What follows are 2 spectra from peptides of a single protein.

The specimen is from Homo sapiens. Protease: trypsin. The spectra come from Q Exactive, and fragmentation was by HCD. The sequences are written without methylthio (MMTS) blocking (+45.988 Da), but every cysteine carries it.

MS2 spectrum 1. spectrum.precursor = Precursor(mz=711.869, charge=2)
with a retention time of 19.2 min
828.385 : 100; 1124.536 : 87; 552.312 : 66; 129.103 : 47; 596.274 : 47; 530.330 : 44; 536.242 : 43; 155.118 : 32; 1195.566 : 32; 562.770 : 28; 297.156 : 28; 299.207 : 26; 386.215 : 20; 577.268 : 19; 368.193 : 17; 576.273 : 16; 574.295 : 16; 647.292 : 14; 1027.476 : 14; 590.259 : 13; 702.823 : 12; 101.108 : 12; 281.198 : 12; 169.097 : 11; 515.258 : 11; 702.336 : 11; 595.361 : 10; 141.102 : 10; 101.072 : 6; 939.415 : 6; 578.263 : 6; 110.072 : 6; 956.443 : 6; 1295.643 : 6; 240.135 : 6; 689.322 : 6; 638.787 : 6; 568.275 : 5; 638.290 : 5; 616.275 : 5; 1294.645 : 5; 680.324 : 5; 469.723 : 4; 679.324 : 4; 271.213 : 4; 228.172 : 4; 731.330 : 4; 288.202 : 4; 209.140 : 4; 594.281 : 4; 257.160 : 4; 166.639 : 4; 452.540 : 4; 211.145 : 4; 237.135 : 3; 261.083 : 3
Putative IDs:
1. KVAPAQPSEEGPGR (99%)
Assigned peaks:
ion	m/z
immonium Q	101.072
a1	101.108
internal AP-CO	141.102
internal AP	169.097
b2-NH3	211.145
b2	228.172
internal APA	240.135
a3	271.213
b3-H2O	281.198
internal PAQ	297.156
b3	299.207
internal APAQ	368.193
y4	386.215
y9-H2O++	469.723
y5	515.258
y11++	562.770
b6	595.361
y7	731.330
y8	828.385
y9-NH3	939.415
y9	956.443
y10	1027.476
y11	1124.536
y12	1195.566
y13	1294.645
y13 13C	1295.643

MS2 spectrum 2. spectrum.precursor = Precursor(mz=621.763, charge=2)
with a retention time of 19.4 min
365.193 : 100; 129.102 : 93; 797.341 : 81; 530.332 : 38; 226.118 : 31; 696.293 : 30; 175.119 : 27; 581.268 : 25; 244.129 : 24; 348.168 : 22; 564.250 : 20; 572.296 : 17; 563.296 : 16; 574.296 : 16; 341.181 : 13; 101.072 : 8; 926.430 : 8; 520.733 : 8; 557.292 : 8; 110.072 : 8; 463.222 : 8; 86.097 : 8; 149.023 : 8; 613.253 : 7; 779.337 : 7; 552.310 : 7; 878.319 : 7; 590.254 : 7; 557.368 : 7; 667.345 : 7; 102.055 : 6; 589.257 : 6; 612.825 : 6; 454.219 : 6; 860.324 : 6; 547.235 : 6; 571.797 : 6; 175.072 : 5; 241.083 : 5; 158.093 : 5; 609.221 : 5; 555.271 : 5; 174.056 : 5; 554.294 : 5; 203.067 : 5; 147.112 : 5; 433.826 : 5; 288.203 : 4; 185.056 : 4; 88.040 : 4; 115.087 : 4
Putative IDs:
1. DSDKTDTDW[Trp->Kynurenin]R (90%)
Assigned peaks:
ion	m/z
a1	88.040
y1-NH3	158.093
a2	175.072
y1	175.119
b2-H2O	185.056
b2	203.067
internal DK	244.129
y2-NH3	348.168
y2	365.193
y7-H2O++	454.219
y7++	463.222
y8++	520.733
b5	547.235
y9++	564.250
y4	581.268
precursor-NH3++	613.253
y5	696.293
y6-H2O	779.337
y6	797.341
b8-H2O	860.324

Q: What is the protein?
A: Eukaryotic translation initiation factor 4B (EIF4B, P23588).

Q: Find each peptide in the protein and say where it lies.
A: DSDKTDTDWR (191-200), KVAPAQPSEEGPGR (511-524).

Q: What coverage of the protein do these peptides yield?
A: Coverage by residue: 24 of 611 (4%).